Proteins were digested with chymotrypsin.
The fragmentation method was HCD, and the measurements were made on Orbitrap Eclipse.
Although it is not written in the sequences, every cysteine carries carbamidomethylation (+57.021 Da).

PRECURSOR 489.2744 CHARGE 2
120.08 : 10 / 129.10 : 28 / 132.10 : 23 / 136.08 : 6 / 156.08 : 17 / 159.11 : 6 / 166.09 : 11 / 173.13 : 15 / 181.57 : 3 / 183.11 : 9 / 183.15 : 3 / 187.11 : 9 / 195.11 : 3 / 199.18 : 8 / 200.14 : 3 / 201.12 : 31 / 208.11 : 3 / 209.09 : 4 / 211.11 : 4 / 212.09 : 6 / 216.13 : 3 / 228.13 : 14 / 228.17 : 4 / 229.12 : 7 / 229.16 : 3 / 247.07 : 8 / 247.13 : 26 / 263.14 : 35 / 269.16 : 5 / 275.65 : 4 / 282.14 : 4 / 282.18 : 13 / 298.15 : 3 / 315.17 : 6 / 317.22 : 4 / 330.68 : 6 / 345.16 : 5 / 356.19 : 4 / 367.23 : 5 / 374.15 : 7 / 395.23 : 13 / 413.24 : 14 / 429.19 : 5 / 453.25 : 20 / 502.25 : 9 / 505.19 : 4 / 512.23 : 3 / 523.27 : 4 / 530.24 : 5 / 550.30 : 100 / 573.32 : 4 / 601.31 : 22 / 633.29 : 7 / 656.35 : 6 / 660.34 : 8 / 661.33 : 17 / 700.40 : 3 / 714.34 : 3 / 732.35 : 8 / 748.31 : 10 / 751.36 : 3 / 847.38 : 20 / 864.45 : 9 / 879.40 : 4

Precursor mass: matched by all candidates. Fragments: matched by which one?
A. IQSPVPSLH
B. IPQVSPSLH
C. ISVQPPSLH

The answer is C, ISVQPPSLH. The matched b and y ions number 5 for A, 5 for B and 8 for C.

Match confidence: almost certain
Fragment matches:
- 156.08: y1
- 269.16: y2
- 356.19: y3
- 453.25: y4
- 550.30: y5
- 275.65: y5^2+
- 864.45: y8
- 201.12: b2
- 660.34: y6-H2O
- 661.33: y6-NH3
- 330.68: y6-H2O^2+
- 183.11: b2-H2O
- 282.18: b3-H2O
- 173.13: a2
- 282.14: int(PPS)
- 315.17: int(SVQ)
- 395.23: int(PPSL)